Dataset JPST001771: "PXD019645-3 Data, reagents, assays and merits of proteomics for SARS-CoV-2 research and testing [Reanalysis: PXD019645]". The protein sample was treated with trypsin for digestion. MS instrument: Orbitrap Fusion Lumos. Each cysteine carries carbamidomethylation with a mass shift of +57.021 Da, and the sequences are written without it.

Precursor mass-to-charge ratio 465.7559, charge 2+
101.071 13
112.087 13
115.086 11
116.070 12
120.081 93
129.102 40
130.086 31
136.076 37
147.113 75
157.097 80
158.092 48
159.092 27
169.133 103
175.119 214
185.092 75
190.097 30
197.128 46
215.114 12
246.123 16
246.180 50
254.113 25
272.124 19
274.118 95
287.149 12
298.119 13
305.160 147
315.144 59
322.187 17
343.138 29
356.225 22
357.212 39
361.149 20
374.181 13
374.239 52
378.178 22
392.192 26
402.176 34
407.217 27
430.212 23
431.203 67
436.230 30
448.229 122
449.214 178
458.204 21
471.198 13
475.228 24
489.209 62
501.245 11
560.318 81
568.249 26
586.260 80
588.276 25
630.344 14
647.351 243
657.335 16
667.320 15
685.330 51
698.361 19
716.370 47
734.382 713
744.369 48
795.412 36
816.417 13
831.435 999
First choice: VPSSWQVK
Assignment confidence: firm
Calculated mass: 929.4971 Da
Bonds covered: 7 of 7
Matched peaks: immonium Q at 101.071, y1-18 at 129.102, y1-17 at 130.086, y1 at 147.113, internal PS-28 at 157.097, immonium W at 159.092, a2 at 169.133, internal PS at 185.092, b2 at 197.128, internal SW-28 at 246.123, y2 at 246.180, internal PSS-18 at 254.113, internal PSS at 272.124, internal SW at 274.118, internal WQ-28 at 287.149, internal WQ at 315.144, internal SSW-18 at 343.138, y3-17 at 357.212, internal SSW at 361.149, y3 at 374.239, internal SWQ at 402.176, y7-18^2+ at 407.217, internal PSSW at 458.204, internal SSWQ at 489.209, internal SWQV at 501.245, y4 at 560.318, internal PSSWQ at 586.260, y5 at 647.351, a6 at 657.335, b6-18 at 667.320, b6 at 685.330, y6-18 at 716.370, y6 at 734.382, y7 at 831.435